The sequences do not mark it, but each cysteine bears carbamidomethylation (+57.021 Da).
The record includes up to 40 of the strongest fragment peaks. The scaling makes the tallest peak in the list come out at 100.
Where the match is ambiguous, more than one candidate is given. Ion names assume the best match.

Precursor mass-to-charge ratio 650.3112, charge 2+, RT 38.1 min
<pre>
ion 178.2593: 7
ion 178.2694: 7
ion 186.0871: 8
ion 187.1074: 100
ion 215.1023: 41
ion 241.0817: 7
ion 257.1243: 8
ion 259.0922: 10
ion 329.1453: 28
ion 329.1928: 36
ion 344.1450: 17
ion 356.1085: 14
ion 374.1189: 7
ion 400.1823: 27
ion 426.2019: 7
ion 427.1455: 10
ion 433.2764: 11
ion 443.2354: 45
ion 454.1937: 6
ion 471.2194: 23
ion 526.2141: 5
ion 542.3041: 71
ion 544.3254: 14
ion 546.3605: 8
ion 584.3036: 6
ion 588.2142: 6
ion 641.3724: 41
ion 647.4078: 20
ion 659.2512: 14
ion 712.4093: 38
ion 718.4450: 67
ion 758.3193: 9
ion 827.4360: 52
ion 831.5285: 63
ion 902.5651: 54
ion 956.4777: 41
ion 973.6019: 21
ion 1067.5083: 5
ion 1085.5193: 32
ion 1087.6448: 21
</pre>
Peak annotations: 187.11 (a2) | 542.30 (y5) | 827.44 (y8) | 443.24 (y4) | 215.10 (b2) | 641.37 (y6) | 956.48 (y9) | 712.41 (y7) | 329.19 (y3) | 1085.52 (y10) | 344.15 (b3) | 356.11 (internal EED-H2O) | 659.25 (b6) | 259.09 (internal EE) | 758.32 (b7) | 374.12 (internal EED) | 241.08 (internal EE-H2O) | 588.21 (b5) | 1067.51 (y10-H2O)
Suggested sequence: DVEEDAVVNPGR (99%)
Mods: none
Elemental formula: C53H86N16O22
Monoisotopic mass: 1298.6103 Da
Error: -1.9 ppm
Matched intensity: 58%
Protein: Receptor-type tyrosine-protein phosphatase zeta (PTPRZ1, A0A096MQ68)
Neutral mass: 1298.608 Da
Residues whose order the peaks leave open: D1-V2, P10-R12

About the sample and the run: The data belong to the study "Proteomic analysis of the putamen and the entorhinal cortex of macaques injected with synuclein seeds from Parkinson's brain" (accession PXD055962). Experimental condition: organism: Papio (baboon). Peptides were generated by digestion with trypsin. For these measurements the instrument was Orbitrap Fusion Lumos and fragmentation was done by HCD.